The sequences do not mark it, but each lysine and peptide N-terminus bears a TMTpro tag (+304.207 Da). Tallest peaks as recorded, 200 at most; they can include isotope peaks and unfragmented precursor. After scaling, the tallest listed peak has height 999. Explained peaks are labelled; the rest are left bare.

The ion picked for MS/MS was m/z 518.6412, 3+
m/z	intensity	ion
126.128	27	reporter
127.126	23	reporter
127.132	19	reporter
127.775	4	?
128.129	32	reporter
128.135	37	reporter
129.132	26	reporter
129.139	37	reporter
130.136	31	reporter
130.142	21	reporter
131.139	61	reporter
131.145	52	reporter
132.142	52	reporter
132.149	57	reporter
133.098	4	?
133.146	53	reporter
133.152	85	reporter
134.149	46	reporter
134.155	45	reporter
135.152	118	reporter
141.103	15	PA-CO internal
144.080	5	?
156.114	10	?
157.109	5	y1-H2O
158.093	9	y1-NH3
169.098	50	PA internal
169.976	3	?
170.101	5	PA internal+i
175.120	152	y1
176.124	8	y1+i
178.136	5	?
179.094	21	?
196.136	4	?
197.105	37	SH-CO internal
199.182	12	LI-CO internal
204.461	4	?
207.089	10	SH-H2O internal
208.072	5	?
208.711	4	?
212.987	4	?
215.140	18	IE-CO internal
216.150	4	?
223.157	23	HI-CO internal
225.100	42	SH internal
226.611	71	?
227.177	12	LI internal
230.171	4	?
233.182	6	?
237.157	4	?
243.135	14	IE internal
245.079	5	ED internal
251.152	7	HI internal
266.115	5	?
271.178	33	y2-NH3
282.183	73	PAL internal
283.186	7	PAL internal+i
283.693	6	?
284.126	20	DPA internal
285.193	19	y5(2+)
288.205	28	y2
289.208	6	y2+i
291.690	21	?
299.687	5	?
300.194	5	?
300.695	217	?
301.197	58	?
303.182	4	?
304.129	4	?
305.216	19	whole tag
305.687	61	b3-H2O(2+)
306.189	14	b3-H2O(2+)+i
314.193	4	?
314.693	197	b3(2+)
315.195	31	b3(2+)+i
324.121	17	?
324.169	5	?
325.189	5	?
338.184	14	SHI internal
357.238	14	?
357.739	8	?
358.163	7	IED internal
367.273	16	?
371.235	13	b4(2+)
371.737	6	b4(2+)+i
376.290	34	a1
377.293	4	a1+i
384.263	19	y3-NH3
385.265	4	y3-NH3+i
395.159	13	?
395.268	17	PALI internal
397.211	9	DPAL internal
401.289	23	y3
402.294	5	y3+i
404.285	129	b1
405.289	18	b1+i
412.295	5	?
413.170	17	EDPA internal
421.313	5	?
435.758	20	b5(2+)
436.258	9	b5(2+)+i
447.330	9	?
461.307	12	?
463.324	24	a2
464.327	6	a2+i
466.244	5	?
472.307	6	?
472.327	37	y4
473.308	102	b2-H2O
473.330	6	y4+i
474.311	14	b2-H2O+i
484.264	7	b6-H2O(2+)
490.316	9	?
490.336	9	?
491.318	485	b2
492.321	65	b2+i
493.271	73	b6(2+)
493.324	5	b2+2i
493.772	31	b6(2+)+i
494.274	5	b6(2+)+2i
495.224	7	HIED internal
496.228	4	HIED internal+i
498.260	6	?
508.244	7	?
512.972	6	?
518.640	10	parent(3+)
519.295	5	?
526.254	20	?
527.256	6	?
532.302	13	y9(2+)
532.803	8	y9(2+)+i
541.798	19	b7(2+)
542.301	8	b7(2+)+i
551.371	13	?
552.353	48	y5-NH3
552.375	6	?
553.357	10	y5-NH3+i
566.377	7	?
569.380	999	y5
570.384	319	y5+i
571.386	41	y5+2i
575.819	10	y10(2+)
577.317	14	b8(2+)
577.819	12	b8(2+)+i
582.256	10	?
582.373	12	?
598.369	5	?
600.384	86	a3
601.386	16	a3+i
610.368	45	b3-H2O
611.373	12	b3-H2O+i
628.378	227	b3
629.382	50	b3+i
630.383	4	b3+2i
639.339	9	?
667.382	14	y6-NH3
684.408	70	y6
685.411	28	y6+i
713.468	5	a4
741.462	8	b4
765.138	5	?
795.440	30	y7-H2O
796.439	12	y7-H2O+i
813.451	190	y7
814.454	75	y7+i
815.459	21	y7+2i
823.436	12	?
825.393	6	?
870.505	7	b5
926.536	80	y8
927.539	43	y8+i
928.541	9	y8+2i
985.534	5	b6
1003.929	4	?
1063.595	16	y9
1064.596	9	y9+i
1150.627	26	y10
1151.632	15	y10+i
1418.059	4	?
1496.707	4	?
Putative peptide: VSHIEDPALIR
How sure: 0.99
PTMs: only the fixed ones; Formula: C63[13C]7H117N17[15N]2O20; Calculated mass: 1552.8898 Da; Error: +7.7 ppm; Explained intensity: 88%; Bond coverage: 10 of 10; Taxon: Mus musculus; Measured neutral mass: 1552.902 Da; Order taken from the database: none

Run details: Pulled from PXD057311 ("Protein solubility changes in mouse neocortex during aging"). The sample was sourced from Mus musculus. Experimental condition: run type: fraction series; material: neocortex; fraction: basic pH fraction 54. The protease used was trypsin. Spectra were recorded on Orbitrap Exploris 480 using HCD fragmentation.